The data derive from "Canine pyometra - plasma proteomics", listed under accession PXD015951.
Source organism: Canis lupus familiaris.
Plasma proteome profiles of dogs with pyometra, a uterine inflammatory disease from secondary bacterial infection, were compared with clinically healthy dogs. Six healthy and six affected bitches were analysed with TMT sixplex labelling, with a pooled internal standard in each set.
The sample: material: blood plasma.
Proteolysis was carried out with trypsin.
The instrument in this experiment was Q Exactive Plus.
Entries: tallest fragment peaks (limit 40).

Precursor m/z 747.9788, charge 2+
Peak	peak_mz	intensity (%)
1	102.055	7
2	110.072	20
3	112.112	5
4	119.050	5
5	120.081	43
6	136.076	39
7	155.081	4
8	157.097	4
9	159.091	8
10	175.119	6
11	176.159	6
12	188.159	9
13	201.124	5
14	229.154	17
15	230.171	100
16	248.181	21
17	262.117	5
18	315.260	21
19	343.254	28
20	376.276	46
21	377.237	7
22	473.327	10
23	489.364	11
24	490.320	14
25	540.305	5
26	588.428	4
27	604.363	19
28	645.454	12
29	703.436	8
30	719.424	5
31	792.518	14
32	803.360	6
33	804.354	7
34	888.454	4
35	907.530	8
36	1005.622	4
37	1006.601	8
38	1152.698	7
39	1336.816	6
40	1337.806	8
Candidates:
1. (tmt)-IFNVFGVIK(tmt) - 0.99
Modifications: a TMT 6/10/11-plex tag on the N-terminus and a TMT 6/10/11-plex tag on K9
Molecular formula: C68[13C]8H121N13[15N]2O15
Theoretical neutral mass: 1493.9376 Da
Explained intensity: 63%
Bond coverage: 8 of 8
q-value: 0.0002
Precursor neutral mass: 1493.943 Da
Order taken from the database: none
Peak labels:
120.081,imm(F)
157.097,internal GV
230.171,cleaved tag
262.117,internal FN
315.260,a1
343.254,b1
376.276,y1
489.364,y2
490.320,b2
588.428,y3
604.363,b3
645.454,y4
703.436,b4
792.518,y5
907.530,b6
1005.622,y7
1006.601,b7
1152.698,y8